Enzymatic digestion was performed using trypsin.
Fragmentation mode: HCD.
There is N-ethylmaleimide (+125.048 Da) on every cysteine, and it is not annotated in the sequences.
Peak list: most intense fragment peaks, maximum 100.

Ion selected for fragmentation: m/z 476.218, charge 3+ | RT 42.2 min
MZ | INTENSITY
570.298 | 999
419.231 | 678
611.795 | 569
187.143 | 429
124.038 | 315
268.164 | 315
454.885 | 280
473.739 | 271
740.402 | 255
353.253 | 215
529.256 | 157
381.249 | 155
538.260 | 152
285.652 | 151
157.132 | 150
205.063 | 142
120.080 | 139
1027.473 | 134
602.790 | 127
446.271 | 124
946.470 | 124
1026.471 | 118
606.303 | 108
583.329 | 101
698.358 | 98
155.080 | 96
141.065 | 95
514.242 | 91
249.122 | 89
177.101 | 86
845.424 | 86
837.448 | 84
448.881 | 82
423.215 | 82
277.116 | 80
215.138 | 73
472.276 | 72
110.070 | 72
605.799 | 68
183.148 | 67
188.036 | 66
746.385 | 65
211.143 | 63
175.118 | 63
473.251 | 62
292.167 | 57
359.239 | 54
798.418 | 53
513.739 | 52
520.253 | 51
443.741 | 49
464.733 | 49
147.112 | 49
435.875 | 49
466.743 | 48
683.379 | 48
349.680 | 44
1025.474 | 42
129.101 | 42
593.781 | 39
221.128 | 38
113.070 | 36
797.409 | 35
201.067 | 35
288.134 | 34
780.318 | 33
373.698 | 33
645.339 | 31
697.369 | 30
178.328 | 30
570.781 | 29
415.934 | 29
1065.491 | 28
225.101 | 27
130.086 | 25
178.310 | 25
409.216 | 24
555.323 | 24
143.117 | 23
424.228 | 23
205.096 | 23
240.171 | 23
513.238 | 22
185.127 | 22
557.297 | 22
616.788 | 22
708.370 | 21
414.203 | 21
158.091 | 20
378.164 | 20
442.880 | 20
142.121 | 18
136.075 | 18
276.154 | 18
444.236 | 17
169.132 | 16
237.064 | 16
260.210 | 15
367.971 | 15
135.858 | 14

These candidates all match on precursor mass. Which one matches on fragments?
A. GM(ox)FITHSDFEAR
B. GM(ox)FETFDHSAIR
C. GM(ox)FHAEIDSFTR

Choice B (GM(ox)FETFDHSAIR). Match counts for b and y ions: 4 for A, 14 for B and 4 for C.

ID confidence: 99%
Marked peaks: [(175.118, "y1"), (359.239, "y3"), (446.271, "y4"), (583.329, "y5"), (292.167, "y5(2+)"), (698.358, "y6"), (349.680, "y6(2+)"), (845.424, "y7"), (423.215, "y7(2+)"), (946.470, "y8"), (473.739, "y8(2+)"), (538.260, "y9(2+)"), (611.795, "y10(2+)"), (205.063, "b2"), (158.091, "y1-NH3"), (464.733, "y8-H2O(2+)"), (529.256, "y9-H2O(2+)"), (602.790, "y10-H2O(2+)"), (141.065, "b2-CH4SO"), (288.134, "b3-CH4SO"), (780.318, "b7-CH4SO"), (454.885, "precursor-CH4SO(3+)"), (378.164, "FET internal"), (409.216, "HSAI internal"), (110.070, "Imm-H"), (120.080, "Imm-F")]
Looks chimeric with: LPGLPPNSR, charge 2, m/z 475.77; its peaks: b2 211.143, b3 268.164, b4 381.249, y5 570.298, y6 683.379, y7 740.402